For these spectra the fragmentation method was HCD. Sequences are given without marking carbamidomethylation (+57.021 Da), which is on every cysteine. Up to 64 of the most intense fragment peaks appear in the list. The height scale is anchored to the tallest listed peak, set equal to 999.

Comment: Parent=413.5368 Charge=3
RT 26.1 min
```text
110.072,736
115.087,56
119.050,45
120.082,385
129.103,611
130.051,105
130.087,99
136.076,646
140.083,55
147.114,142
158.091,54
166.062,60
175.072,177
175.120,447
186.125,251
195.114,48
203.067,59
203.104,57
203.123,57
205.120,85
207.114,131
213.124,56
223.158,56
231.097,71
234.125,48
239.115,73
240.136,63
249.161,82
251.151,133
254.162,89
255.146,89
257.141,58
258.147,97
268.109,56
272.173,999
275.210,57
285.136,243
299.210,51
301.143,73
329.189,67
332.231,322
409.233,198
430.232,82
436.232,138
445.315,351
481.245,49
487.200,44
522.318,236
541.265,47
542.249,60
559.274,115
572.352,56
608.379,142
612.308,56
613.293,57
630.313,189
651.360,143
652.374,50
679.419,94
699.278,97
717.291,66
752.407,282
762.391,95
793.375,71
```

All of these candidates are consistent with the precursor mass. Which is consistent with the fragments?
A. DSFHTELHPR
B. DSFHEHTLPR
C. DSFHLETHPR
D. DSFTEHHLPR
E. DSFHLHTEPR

A.

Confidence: secure
Matched peaks:
| m/z | ion |
|---|---|
| 110.072 | H immonium |
| 120.082 | F immonium |
| 158.091 | y1-NH3 |
| 175.072 | a2 |
| 175.120 | y1 |
| 203.067 | b2 |
| 203.104 | internal TE-CO |
| 205.120 | y3++ |
| 223.158 | internal LH-CO |
| 231.097 | internal TE |
| 239.115 | internal HT |
| 251.151 | internal LH |
| 254.162 | y2-H2O |
| 255.146 | y2-NH3 |
| 257.141 | internal FH-CO |
| 272.173 | y2 |
| 285.136 | internal FH |
| 409.233 | y3 |
| 436.232 | y7-H2O++ |
| 481.245 | internal HTEL |
| 487.200 | b4 |
| 522.318 | y4 |
| 651.360 | y5 |
| 699.278 | b6-H2O |
| 717.291 | b6 |
| 752.407 | y6 |